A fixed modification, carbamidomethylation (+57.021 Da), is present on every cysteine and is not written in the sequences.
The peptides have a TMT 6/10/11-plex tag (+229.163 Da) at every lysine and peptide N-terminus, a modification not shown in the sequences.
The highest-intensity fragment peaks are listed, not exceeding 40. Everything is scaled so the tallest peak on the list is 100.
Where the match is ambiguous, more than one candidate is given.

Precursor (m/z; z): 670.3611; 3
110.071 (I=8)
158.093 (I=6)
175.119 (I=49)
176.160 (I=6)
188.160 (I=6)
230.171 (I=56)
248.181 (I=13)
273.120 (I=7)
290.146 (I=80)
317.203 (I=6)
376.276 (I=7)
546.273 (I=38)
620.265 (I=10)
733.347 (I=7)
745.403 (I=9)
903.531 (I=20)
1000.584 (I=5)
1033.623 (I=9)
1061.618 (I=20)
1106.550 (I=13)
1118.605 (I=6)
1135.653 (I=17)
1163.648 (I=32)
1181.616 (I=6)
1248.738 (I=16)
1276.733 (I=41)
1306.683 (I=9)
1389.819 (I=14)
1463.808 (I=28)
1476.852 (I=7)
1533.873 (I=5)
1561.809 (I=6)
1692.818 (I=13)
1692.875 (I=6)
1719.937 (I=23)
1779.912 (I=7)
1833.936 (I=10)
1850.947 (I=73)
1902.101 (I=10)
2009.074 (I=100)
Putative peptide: SGGDKPYLISGADDR
Assignment confidence: secure
Runners-up: none found
Formula: C81[13C]8H143N21[15N]2O29
Monoisotopic mass: 2008.0631 Da
Intensity explained: 74%
Bond coverage: 11 of 14
Protein match: Coatomer subunit beta' (COPB2, P35606)
Taxon: Homo sapiens
Observed mass: 2008.061 Da
Residues the ladder does not order: G2-D4, A12-D13
What each peak is: 158.093 (y1-NH3) | 175.119 (y1) | 230.171 (whole tag) | 273.120 (y2-NH3) | 290.146 (y2) | 317.203 (b1) | 546.273 (b4) | 620.265 (y6) | 733.347 (y7) | 903.531 (b5) | 1000.584 (b6) | 1106.550 (y10) | 1135.653 (a7) | 1163.648 (b7) | 1248.738 (a8) | 1276.733 (b8) | 1389.819 (b9) | 1463.808 (y11) | 1476.852 (b10) | 1533.873 (b11) | 1561.809 (y12-NH3) | 1692.875 (y14) | 1719.937 (b13) | 2009.074 (parent)

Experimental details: organism=Homo sapiens. Recorded for this sample: material: esophageal biopsy; multiplexed: Barrett's esophagus, paired adjacent normal and non-Barrett's control biopsies. Cleaved with trypsin. Mass spectrometer used: Q Exactive HF-X. Fragments with a clear isotope pattern were recalculated as singly charged ions.